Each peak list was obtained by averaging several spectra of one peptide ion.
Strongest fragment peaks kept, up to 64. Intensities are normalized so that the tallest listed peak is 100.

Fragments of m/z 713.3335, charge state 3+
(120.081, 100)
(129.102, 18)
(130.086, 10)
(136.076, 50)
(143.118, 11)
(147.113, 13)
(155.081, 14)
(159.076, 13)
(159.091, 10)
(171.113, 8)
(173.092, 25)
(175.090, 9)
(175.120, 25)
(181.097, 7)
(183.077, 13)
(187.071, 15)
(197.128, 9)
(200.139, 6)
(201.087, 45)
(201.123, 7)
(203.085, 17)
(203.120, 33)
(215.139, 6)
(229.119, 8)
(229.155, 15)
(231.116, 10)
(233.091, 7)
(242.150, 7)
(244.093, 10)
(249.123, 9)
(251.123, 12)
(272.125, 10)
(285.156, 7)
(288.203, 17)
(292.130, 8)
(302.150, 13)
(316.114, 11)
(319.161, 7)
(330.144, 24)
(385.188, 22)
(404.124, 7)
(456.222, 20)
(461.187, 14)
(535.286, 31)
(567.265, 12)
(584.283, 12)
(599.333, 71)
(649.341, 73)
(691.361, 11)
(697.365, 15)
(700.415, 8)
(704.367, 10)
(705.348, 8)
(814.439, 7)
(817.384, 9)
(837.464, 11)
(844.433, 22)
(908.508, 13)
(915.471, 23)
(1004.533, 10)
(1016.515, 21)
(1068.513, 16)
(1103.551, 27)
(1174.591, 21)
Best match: EAFMAVDAEASTAFIQHGDK - secure, 99%
Modifications: none
Theoretical neutral mass: 2136.9786 Da
Matched intensity: 41%
Backbone bonds with an ion: 11 of 19
Peak assignments:
147.113 → y(1)
319.161 → y(3)
456.222 → y(4)
584.283 → y(5)
697.365 → y(6)
844.433 → y(7)
915.471 → y(8)
1016.515 → y(9)
1103.551 → y(10)
1174.591 → y(11)
201.087 → b(2)
129.102 → y(1)-18
130.086 → y(1)-17
183.077 → b(2)-18
330.144 → b(3)-18
461.187 → b(4)-18
173.092 → a(2)
272.125 → int AEA
302.150 → int MAV
316.114 → int DAE
120.081 → imm F

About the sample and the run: The sample material stems from Escherichia coli. Peptide fragmentation: HCD.